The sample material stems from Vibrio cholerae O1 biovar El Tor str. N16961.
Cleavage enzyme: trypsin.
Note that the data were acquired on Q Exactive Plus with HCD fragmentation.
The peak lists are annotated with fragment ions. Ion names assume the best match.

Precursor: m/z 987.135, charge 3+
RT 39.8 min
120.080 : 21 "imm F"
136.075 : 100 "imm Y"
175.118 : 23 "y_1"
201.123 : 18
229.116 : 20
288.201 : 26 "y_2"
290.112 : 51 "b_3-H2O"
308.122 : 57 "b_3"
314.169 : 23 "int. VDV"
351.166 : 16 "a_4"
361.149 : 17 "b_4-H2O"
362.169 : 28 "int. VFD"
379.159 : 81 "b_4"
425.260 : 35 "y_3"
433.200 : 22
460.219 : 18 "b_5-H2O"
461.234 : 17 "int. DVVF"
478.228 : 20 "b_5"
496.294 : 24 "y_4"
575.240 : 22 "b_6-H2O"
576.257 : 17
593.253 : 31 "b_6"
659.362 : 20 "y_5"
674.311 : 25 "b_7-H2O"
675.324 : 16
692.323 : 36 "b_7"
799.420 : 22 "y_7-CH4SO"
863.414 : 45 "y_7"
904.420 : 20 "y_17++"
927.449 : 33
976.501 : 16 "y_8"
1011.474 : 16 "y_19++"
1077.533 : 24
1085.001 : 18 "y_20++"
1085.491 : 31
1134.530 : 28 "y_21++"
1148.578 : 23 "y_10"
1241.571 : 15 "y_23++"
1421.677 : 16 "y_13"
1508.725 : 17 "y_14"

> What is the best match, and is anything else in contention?
GSYAVDVVFDVANNSGSEATLGM(+15.99)YAHLR
Probability: 0.99